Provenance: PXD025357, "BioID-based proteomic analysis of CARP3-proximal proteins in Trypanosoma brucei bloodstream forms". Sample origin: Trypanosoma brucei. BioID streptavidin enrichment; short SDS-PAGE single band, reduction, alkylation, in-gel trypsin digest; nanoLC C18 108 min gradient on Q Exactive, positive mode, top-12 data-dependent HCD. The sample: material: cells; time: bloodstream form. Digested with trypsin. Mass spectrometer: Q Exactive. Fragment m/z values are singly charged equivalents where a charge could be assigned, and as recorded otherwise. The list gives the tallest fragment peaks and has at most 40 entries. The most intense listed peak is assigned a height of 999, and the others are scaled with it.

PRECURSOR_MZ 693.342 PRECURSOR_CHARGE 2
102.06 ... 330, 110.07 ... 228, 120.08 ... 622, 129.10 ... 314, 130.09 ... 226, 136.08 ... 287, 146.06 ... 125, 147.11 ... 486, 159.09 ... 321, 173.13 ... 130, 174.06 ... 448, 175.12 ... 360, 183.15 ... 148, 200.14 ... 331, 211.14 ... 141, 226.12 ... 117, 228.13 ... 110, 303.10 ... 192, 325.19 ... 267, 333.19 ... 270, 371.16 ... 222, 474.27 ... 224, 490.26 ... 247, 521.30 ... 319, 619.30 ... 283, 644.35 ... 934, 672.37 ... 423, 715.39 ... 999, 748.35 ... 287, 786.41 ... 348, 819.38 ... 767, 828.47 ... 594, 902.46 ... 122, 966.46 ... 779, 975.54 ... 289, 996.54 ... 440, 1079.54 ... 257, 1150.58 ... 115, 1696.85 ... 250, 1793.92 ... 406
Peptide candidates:
  [Acetyl]-MESPINPEIWK - almost certain, 99%
PTMs: acetylation on the N-terminus
Chemical formula: C63H96N14O19S
Calculated monoisotopic mass: 1384.6697 Da
Bond coverage: 7 of 10
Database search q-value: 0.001
From protein: Uncharacterized protein (Tb11.02.5660, Q384P0)
Taxon: Trypanosoma brucei
Fragment annotation:
102.06 ... 330 imm E, 110.07 ... 228 none, 120.08 ... 622 none, 129.10 ... 314 y1-H2O, 130.09 ... 226 y1-NH3, 136.08 ... 287 none, 146.06 ... 125 a1, 147.11 ... 486 y1, 159.09 ... 321 imm W, 173.13 ... 130 none, 174.06 ... 448 b1, 175.12 ... 360 none, 183.15 ... 148 none, 200.14 ... 331 none, 211.14 ... 141 none, 226.12 ... 117 none, 228.13 ... 110 none, 303.10 ... 192 b2, 325.19 ... 267 PIN internal, 333.19 ... 270 y2, 371.16 ... 222 none, 474.27 ... 224 none, 490.26 ... 247 y8-NH3 2+, 521.30 ... 319 none, 619.30 ... 283 none, 644.35 ... 934 none, 672.37 ... 423 y5, 715.39 ... 999 none, 748.35 ... 287 none, 786.41 ... 348 y6, 819.38 ... 767 none, 828.47 ... 594 none, 902.46 ... 122 none, 966.46 ... 779 none, 975.54 ... 289 none, 996.54 ... 440 y8, 1079.54 ... 257 none, 1150.58 ... 115 none, 1696.85 ... 250 none, 1793.92 ... 406 none